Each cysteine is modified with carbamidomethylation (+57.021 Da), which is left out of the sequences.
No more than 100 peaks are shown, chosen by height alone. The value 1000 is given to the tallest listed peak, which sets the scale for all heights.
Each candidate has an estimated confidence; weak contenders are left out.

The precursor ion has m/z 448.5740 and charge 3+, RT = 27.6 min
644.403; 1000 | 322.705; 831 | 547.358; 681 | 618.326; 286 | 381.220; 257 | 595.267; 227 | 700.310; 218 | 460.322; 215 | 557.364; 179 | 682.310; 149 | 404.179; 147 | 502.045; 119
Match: GSMHSLSPSLTVK, probability 60%
Precursor neutral mass: 1342.700 Da
Peak assignments: 460.322 [y_4], 644.403 [y_6], 322.705 [y_6(2+)], 700.310 [b_7], 595.267 [b_6-H2O], 682.310 [b_7-H2O]

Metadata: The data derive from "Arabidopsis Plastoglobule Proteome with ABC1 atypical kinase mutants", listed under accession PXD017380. Sample from Arabidopsis thaliana. The sample: strain: Col-0; time: 2.5 weeks growth; medium: soil, 16 hour photoperiod. For digestion, trypsin was used. The measurements were made on Q Exactive.